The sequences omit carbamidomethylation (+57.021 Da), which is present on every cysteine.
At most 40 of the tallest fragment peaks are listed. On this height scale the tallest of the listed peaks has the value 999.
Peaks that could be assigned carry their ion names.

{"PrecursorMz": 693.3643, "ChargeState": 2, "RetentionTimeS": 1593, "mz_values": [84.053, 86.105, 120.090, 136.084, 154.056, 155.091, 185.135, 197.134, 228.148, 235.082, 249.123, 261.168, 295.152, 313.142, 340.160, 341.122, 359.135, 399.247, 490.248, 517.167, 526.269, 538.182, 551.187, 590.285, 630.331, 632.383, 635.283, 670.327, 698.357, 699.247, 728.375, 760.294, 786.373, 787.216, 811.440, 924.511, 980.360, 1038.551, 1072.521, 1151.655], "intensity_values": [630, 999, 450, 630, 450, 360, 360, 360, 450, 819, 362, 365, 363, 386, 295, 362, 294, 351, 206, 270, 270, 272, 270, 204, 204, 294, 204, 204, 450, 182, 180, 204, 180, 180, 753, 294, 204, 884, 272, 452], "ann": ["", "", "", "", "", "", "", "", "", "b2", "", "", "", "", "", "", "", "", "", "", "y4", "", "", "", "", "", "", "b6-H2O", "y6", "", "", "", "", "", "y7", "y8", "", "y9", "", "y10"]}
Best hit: SM(ox)INILATFFGR
Match probability: 99%
Modifications: oxidation on M2; Formula: C63H100N16O17S; Calculated mass: 1384.7173 Da; Error: -2.4 ppm; Explained intensity: 28%; Bonds covered: 6 of 11; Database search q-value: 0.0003; Observed mass: 1384.714 Da; Order not shown by the fragments: S1-M2, A7-T8, F9-R12

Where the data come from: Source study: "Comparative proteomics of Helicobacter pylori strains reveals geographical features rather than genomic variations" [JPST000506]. Conditions of this sample: organism: Helicobacter pylori. enzyme=trypsin.